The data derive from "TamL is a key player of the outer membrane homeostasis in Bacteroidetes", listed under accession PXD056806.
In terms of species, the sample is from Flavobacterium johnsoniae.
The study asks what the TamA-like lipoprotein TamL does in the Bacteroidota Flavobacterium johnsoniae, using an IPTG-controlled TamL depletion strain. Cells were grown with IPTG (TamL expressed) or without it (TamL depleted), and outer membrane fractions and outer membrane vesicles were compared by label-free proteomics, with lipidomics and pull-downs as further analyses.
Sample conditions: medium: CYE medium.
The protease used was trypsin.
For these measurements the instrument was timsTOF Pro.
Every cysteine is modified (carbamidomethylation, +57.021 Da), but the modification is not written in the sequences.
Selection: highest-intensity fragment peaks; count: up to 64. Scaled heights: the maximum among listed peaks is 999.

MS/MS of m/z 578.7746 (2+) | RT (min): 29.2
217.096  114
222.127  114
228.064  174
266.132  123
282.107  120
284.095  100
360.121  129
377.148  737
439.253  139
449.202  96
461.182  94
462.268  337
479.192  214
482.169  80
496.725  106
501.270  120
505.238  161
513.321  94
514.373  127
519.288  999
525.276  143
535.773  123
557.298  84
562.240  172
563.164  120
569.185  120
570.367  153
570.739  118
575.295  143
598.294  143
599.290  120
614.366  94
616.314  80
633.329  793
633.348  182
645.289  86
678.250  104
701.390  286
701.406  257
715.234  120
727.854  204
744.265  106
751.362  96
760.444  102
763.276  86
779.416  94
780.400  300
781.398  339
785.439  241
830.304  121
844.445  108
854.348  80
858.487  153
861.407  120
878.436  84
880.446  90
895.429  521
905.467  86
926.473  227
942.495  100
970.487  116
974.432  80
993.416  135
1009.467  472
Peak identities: 462.268 = y4, 519.288 = y5, 633.329 = y6, 780.400 = y7, 895.429 = y8, 1009.467 = y9, 505.238 = y9 2+, 377.148 = b3, 501.270 = y5-H2O, 616.314 = y6-NH3, 496.725 = y9-NH3 2+, 360.121 = b3-NH3, 678.250 = b6-NH3
Sequence: FNDFNGTVSR 0.99
Modified residues: none; Elemental formula: C50H73N15O17; Matched intensity: 42%; Backbone bonds with an ion: 6 of 9; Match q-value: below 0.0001; From protein: non-specific protein-tyrosine kinase (SAMN05444388_103350, A0A1M5L619); Measured neutral mass: 1155.535 Da